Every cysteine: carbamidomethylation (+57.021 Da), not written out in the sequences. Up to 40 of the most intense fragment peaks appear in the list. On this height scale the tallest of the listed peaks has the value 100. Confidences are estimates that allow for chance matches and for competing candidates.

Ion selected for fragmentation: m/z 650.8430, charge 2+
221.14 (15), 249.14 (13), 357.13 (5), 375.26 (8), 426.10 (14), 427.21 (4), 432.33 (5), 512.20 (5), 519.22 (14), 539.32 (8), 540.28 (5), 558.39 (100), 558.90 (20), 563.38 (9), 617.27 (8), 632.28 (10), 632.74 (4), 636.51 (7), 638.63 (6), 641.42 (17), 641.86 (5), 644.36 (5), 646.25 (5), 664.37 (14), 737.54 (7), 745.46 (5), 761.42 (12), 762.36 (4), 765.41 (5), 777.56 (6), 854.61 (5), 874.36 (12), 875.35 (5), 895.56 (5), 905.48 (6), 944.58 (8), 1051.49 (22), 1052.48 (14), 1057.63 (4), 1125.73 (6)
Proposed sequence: NELAQLLSQER, probability 90%
PTMs: none
Formula: C54H93N17O20
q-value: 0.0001
Protein match: PDZ domain-containing protein (AB1Y20_015345, A0AB34JXF9)
Residues: 158-168
Taxon: Prymnesium parvum
Precursor neutral mass: 1299.671 Da
Stretches of unproven order: N1-E2, A4-Q5, Q9-R11
Peak annotations: 519.22 [y4]; 632.28 [y5]; 944.58 [y8]; 539.32 [b5-NH3]; 641.86 [prec-H2O++]; 765.41 [b7-NH3]; 357.13 [b3]; 745.46 [y6]; 432.33 [y3]; 1057.63 [y9]

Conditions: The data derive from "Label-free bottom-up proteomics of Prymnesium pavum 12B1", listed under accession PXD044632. Sample origin: Prymnesium parvum. Recorded for this sample: strain: 12B1; material: lyophilized cell pellet; extract: tryptic peptides (urea/SDS lysate). enzyme=trypsin. Precursors were fragmented using CID; instrument: Orbitrap Fusion. Fragments were measured at unit resolution, so match them within 0.5 m/z.